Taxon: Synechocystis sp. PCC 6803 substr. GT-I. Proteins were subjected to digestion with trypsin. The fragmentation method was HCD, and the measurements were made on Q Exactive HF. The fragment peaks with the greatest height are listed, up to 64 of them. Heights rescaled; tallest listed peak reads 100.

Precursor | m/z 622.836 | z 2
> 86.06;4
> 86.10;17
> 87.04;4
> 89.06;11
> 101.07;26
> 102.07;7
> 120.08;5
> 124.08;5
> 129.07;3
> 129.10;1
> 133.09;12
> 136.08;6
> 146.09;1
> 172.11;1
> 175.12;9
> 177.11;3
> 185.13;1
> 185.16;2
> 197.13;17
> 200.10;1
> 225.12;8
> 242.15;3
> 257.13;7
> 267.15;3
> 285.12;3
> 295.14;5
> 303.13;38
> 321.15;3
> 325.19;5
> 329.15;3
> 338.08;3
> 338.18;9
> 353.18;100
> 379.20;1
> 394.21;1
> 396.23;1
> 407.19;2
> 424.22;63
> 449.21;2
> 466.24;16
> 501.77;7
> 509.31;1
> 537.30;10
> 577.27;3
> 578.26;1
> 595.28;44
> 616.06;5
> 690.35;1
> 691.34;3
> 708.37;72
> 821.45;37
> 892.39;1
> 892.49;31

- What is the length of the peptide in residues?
  Its length is 10 residues.

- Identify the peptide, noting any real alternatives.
  [Gln->pyro-Glu]-QIQALLEQYR, probability 99%

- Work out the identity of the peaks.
  353.18 [b3], 708.37 [y5], 424.22 [b4], 595.28 [y4], 821.45 [y6], 892.49 [y7], 101.07 [imm. Q], 86.10 [imm. L/I], 197.13 [a2], 466.24 [y3], 537.30 [b5], 175.12 [y1], 338.18 [y2], 225.12 [b2], 501.77 [y8-H2O++], 136.08 [imm. Y], 325.19 [a3], 577.27 [y4-H2O], 242.15 [int(IQ)], 321.15 [y2-NH3], 691.34 [y5-NH3], 449.21 [y3-NH3], 407.19 [b4-NH3], 200.10 [int(QA)], 396.23 [a4], 185.13 [int(AL)], 578.26 [y4-NH3], 690.35 [y5-H2O], 172.11 [int(QA-CO)], 509.31 [a5]

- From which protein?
  Slr0731 protein (slr0731, P72675), residues 232 to 241.